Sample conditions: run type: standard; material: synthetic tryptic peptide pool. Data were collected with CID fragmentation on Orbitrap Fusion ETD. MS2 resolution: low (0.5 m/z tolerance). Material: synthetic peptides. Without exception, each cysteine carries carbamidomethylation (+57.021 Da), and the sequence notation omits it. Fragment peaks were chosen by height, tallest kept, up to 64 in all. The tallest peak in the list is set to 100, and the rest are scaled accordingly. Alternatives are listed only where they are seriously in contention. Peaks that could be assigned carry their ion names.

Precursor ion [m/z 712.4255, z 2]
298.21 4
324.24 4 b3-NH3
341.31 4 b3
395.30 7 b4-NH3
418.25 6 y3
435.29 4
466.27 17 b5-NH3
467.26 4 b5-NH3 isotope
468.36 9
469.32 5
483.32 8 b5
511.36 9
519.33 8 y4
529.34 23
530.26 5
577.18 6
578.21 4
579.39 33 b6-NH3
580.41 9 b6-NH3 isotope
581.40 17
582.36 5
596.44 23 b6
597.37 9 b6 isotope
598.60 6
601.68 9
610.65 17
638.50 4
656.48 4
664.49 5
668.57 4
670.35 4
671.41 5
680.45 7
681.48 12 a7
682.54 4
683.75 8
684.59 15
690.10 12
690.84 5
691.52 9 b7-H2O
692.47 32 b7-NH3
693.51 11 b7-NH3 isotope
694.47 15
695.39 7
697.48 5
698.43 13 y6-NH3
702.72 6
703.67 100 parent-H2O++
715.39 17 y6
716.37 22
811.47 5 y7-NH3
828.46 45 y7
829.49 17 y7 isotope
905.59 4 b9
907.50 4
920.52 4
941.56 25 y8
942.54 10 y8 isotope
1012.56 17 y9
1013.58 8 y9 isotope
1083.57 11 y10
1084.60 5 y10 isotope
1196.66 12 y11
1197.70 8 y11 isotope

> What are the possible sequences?
QVLAALLPVTGRW
Confidence: secure, 99%

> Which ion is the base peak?
m/z 703.67 is labelled parent-H2O++, which refers to the whole peptide after loss of water.

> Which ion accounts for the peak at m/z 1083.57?
m/z 1083.57 is identified as y10, representing the last 10 residues (AALLPVTGRW), charge 1+.

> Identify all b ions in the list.
b3, b5, b6 and b9.